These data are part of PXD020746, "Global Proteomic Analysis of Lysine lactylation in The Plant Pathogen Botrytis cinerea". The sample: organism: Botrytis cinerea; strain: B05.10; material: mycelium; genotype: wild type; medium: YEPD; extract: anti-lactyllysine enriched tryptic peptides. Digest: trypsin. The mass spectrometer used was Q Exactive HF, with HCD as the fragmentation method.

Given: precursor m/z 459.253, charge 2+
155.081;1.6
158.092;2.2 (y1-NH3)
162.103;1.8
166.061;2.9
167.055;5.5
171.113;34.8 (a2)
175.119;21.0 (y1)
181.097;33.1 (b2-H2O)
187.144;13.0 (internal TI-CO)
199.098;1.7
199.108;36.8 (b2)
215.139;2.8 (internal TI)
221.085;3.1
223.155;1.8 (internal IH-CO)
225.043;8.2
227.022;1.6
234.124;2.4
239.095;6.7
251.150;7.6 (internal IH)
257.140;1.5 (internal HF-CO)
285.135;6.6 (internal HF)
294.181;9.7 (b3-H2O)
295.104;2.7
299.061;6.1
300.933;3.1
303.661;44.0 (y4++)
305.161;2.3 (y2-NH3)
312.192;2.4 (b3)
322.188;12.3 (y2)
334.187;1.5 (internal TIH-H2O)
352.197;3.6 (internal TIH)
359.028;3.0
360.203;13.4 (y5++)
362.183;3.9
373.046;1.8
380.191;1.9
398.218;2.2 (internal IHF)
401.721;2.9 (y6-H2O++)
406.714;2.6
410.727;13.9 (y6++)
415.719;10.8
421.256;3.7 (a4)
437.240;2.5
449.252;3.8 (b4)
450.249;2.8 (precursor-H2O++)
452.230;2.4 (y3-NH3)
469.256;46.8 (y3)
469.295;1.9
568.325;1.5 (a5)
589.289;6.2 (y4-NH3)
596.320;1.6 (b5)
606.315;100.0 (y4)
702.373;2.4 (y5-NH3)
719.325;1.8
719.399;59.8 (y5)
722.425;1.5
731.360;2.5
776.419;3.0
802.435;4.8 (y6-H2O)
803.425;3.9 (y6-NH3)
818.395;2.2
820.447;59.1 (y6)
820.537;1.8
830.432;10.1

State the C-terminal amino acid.
Arginine, symbol R.

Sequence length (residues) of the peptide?
It contains 7 residues.

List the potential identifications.
#1 PTIHFFR, probability 99%

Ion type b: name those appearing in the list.
b2, b3, b4 and b5.

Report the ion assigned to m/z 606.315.
What appears at m/z 606.315 is y4, namely the last 4 residues (HFFR), charge 1+.